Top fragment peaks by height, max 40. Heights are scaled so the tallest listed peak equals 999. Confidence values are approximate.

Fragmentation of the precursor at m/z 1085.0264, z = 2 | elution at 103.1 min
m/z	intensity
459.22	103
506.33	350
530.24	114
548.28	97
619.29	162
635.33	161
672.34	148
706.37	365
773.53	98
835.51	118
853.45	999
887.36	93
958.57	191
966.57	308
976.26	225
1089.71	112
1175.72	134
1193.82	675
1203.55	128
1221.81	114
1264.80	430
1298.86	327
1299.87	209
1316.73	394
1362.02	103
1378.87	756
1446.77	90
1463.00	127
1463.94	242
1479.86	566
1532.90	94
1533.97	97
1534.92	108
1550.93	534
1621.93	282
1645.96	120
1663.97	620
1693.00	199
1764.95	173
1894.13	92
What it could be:
- EAEFAAATNALNIFAETEEK | 99%
Mods: none | Elemental formula: C95H145N23O35 | Precursor error: +5.0 ppm | Intensity explained: 97% | Cleavages seen: 15 of 19 | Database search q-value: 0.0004 | Protein match: Ribonuclease III (rnc, Q600P3) | Residues: 164-183 | Taxon: Mesomycoplasma hyopneumoniae | Observed mass: 2168.038 Da | Residues the ladder does not order: E1-F4, E19-K20
Ion assignments: 853.45 [y7]; 1378.87 [y12]; 1193.82 [y10]; 1663.97 [b16]; 1479.86 [y13]; 1550.93 [y14]; 1264.80 [y11]; 1316.73 [b13]; 706.37 [y6]; 506.33 [y4]; 1298.86 [b13-H2O]; 966.57 [y8]; 1621.93 [y15]; 1463.94 [b14]; 976.26 [y18-H2O^2 or b10]; 1299.87 [b13-H2O iso1]; 1693.00 [y16]; 958.57 [b10-H2O]; 1764.95 [b17]; 619.29 [b6]; 635.33 [y5]; 672.34 [b7-H2O]; 1175.72 [y10-H2O or a12]; 1203.55 [b12]; 1645.96 [b16-H2O]; 835.51 [y7-H2O]; 530.24 [b5-H2O]; 1089.71 [b11]; 1534.92 [b15]; 459.22 [b4-H2O]; 773.53 [b8-H2O]; 1533.97 [y14-NH3]; 548.28 [b5]; 1532.90 [y14-H2O]; 887.36 [b9-H2O]; 1894.13 [b18]; 1446.77 [b14-NH3]

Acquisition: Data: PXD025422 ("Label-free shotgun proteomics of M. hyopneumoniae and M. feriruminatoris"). The study's record names Mesomycoplasma hyopneumoniae 232 and Mycoplasma feriruminatoris. Sample details: strain: 232; material: cells; medium: Hayflick medium without glucose with 0.5% sodium pyruvate; time: 48 h growth. Proteins were cut into peptides with trypsin. Mass spectrometer LTQ Orbitrap Velos, fragmentation CID. Fragments were measured at unit resolution, so match them within 0.5 m/z.